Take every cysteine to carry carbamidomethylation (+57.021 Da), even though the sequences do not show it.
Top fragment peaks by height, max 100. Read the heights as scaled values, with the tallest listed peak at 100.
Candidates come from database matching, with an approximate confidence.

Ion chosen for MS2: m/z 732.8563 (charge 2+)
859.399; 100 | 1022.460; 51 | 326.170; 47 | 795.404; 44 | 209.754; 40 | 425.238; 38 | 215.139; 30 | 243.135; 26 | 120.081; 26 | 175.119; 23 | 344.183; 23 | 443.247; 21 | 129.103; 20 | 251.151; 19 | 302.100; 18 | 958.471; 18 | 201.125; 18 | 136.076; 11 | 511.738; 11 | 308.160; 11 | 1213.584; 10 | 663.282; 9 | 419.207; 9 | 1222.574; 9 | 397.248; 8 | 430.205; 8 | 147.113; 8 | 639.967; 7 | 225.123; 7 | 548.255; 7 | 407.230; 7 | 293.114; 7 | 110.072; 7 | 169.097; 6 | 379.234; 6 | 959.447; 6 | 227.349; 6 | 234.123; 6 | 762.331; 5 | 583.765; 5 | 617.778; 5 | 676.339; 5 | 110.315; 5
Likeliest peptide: ELTVYPVDEPM(+15.99)R
Estimated confidence: confident
Modified residues: oxidation on M11 | Chemical formula: C64H101N15O22S | Theoretical neutral mass: 1463.6966 Da | Mass error: +1.0 ppm | Cleavages seen: 9 of 11 | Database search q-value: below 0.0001 | Precursor neutral mass: 1463.698 Da | Order not shown by the fragments: E1-L2, P10-M11
Fragment annotation: 859.399 y7; 1022.460 y8; 326.170 b3-H2O; 795.404 y7-CH4SO; 425.238 b4-H2O; 215.139 a2; 243.135 b2; 175.119 y1; 344.183 b3; 443.247 b4; 958.471 y8-CH4SO; 201.125 int TV; 136.076 immonium Y; 511.738 y8 2+; 663.282 y5; 419.207 y3; 1222.574 y10; 430.205 y7 2+; 225.123 b2-H2O; 548.255 y4; 762.331 y6

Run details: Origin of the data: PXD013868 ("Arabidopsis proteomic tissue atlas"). The sample is from Arabidopsis thaliana. Experimental condition: strain: Columbia-0; genotype: wild type. Proteolysis: trypsin. Data were collected with HCD fragmentation on Q Exactive HF.